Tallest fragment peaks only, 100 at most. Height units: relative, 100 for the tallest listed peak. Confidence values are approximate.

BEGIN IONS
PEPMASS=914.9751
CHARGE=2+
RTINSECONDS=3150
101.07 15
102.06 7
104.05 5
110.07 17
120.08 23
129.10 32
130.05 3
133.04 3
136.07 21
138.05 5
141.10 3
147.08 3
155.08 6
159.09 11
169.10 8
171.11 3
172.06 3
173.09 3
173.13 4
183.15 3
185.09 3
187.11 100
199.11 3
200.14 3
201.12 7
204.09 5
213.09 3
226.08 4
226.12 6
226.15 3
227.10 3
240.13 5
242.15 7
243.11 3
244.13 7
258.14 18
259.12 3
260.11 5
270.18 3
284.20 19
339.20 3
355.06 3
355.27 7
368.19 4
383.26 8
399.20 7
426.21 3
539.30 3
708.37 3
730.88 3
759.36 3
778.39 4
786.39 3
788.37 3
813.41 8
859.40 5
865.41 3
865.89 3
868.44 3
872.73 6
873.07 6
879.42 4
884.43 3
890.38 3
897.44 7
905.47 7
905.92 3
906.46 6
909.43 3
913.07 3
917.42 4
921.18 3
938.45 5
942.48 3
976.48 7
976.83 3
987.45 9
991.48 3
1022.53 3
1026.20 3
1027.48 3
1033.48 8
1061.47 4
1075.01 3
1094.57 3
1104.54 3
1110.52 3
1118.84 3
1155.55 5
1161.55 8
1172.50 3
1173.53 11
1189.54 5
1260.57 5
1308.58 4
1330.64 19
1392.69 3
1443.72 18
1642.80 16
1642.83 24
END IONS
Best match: IGIVSWGTKNC[+57.0215]NIQAPA (confidence 90%)
PTMs: carbamidomethylation on C11; Molecular formula: C80H129N23O24S; Theoretical neutral mass: 1827.9302 Da; Precursor mass error: +3.0 ppm; Matched intensity: 40%; Backbone bonds with an ion: 7 of 16; Precursor neutral mass: 1827.936 Da
Annotated peaks: 187.11 y(2)+; 1642.83 b(15)+; 1330.64 b(12)+; 284.20 b(3)+; 1443.72 b(13)+; 258.14 y(3)+; 101.07 imm. Q; 159.09 imm. W; 169.10 y(2)-H2O+; 383.26 b(4)+; 813.41 b(15)-NH3++; 355.27 a(4)+; 906.46 parent-NH3++; 1155.55 y(11)-H2O+; 240.13 y(3)-H2O+; 368.19 y(4)-H2O+; 270.18 internal GIV; 133.04 imm. C(cam); 171.11 b(2)+

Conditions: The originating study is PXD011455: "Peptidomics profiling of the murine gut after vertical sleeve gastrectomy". The biological source of the sample is Mus musculus. The study asks whether raised plasma GLP-1 and PYY after bariatric surgery come from changes in gut hormone production. Peptides were profiled in stomach, intestinal regions and pancreas of mice after vertical sleeve gastrectomy or sham surgery. The peptides under study were measured in the absence of a protease digestion step. The measurements were made on Q Exactive.